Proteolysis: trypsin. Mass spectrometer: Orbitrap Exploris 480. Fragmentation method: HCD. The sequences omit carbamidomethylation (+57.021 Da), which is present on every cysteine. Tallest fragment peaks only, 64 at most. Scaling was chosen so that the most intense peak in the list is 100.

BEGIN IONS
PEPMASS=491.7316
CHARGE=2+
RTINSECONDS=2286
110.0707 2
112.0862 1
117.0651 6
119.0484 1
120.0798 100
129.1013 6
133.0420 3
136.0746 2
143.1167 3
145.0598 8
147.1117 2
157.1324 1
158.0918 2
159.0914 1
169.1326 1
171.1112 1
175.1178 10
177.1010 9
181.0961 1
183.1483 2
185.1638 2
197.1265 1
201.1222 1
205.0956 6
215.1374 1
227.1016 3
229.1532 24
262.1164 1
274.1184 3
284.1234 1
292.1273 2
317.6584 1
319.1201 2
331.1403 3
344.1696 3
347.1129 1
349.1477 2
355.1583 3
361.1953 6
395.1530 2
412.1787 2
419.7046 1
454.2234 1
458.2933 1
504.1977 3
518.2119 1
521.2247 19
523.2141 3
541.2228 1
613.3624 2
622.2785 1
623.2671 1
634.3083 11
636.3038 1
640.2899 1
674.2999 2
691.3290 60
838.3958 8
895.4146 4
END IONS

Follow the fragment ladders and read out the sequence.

The precursor appears at m/z 491.7316 with charge 2+; its neutral mass is 981.449 Da.

Stepping through the y ions from the C-terminus, beginning from water plus a proton (19.018):
y1 175.1178: +156.1000 = R
y2 361.1953: +186.0775 = W
y3 521.2247: +160.0294 = C(+57.02)
y4 634.3083: +113.0836 = L/I
y5 691.3290: +57.0207 = G
y6 838.3958: +147.0668 = F
y7 895.4146: +57.0188 = G
From the last y ion to the intact peptide (MH+): 87.04 = S

b series, N-terminal residue first, counted from a proton (1.007):
b2 145.0598: +144.0525 = a gap consistent with G + S
b3 292.1273: +147.0675 = F
b4 349.1477: +57.0204 = G

The assignment is SGFGLCWR, and calculation gives its mass as 981.449 Da. Note that the steps do not separate L from I.

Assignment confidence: 99%
Peak identities:
y1+	175.1178
y2+	361.1953
y3+	521.2247
y4+	634.3083
y4++	317.6584
y5+	691.3290
y6+	838.3958
y6++	419.7046
y7+	895.4146
b2+	145.0598
b3+	292.1273
b4+	349.1477
y1-NH3+	158.0918
y2-NH3+	344.1696
y3-NH3+	504.1977
y5-NH3+	674.2999
b3-H2O+	274.1184
b4-H2O+	331.1403
a2+	117.0651
internal GL-CO	143.1167
internal GL	171.1112
internal GF-CO	177.1010
internal GF	205.0956
internal GFG	262.1164
internal CW-CO	319.1201
internal CW	347.1129
Imm-R-NH3	112.0862
Imm-F	120.0798
Imm-C(cam)	133.0420
Imm-W	159.0914